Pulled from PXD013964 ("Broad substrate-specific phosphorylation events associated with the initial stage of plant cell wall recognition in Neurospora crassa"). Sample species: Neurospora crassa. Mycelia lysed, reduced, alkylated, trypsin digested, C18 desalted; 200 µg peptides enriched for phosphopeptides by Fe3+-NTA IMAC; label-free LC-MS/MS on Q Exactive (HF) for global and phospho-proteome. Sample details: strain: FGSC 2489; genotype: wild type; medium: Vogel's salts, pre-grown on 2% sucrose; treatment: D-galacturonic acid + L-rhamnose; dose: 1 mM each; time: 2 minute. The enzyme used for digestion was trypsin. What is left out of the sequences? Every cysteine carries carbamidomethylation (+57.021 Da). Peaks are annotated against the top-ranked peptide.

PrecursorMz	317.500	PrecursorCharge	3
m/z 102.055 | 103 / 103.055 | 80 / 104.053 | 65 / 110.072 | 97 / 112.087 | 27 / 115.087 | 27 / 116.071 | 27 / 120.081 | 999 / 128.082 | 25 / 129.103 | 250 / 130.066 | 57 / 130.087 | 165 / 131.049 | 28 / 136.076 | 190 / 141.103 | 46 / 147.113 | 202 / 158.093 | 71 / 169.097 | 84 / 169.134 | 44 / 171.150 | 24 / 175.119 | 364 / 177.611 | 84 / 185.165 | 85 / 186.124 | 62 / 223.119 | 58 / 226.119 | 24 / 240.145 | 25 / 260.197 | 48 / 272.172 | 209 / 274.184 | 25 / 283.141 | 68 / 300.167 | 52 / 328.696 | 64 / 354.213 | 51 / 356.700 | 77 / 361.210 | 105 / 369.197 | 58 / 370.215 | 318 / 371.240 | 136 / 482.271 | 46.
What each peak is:
mz,ion
102.06,immonium E
104.05,immonium M
112.09,immonium R-NH3
120.08,immonium F
158.09,y1-NH3
175.12,y1
177.61,y3-NH3(2+)
186.12,y3(2+)
274.18,y2
328.70,y5(2+)
354.21,y3-NH3
371.24,y3
482.27,y4-H2O
Possible sequences:
1. FM[+15.9949]REPVR - firm
Formula: C41H67N13O11S | Calculated monoisotopic mass: 949.4804 Da | Protein match: ATP-dependent RNA helicase eIF4A (tif-1, Q7RV88) | Protein positions: 218-224 | Taxon: Neurospora crassa | Precursor neutral mass: 949.478 Da | Residues the ladder does not order: F1-M2, R3-E4